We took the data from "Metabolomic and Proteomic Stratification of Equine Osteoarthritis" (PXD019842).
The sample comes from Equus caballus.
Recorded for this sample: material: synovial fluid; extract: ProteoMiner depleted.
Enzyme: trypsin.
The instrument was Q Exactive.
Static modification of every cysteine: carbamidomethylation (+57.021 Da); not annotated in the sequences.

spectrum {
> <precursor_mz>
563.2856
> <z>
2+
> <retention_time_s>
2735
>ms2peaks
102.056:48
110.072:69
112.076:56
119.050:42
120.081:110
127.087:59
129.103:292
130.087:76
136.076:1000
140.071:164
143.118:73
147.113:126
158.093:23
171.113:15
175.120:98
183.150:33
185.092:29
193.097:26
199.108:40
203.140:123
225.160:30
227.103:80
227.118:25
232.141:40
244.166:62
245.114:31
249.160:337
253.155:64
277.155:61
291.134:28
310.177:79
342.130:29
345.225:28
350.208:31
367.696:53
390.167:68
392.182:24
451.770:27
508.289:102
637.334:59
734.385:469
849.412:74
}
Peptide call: YLDPEYIGR
Certainty: 99%
PTMs: none
Formula: C52H76N12O16
Calculated mass: 1124.5502 Da
Cleavages seen: 7 of 8
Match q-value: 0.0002
Protein match: Dynactin subunit 3 (DCTN3, F6ZVN7)
Fragment matches: immonium E (102.056) | immonium Y (136.076) | int. IG-CO (143.118) | y1-NH3 (158.093) | int. IG (171.113) | y1 (175.120) | int. PE-CO (199.108) | int. PE (227.103) | y2 (232.141) | a2 (249.160) | b2 (277.155) | int. DPE (342.130) | y3 (345.225) | y6++ (367.696) | int. PEY (390.167) | b3 (392.182) | y4 (508.289) | y5 (637.334) | y6 (734.385) | y7 (849.412)